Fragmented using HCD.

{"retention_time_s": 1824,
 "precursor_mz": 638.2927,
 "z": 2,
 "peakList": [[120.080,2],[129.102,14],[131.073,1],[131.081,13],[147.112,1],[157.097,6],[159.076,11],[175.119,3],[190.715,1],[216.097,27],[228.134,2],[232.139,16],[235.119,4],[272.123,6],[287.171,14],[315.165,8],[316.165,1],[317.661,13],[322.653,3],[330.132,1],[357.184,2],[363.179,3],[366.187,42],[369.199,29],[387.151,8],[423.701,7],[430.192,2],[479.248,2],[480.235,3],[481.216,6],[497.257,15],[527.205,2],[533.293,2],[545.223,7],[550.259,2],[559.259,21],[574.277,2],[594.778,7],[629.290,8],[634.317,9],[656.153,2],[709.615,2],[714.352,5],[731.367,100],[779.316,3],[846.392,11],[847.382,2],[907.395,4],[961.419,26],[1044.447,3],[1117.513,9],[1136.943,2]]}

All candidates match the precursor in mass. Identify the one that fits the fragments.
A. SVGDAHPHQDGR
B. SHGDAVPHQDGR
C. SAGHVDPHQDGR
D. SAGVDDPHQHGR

D, peptide SAGVDDPHQHGR.

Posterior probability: 99%
Annotation: internal-GV-CO at 129.102; a2 at 131.081; internal-GV at 157.097; b2 at 159.076; y1 at 175.119; b3 at 216.097; internal-AGV at 228.134; y2 at 232.139; internal-PH at 235.119; internal-GVD at 272.123; a4 at 287.171; b4 at 315.165; internal-PHQ at 363.179; y6²⁺ at 366.187; y3 at 369.199; internal-GVDD at 387.151; y7²⁺ at 423.701; b5 at 430.192; y4-H2O at 479.248; y4-NH3 at 480.235; y8²⁺ at 481.216; y4 at 497.257; b6-H2O at 527.205; b6 at 545.223; y10-H2O²⁺ at 550.259; y10²⁺ at 559.259; y11²⁺ at 594.778; p-H2O²⁺ at 629.290; y5 at 634.317; y6 at 731.367; y7 at 846.392; b9 at 907.395; y8 at 961.419; b10 at 1044.447; y10 at 1117.513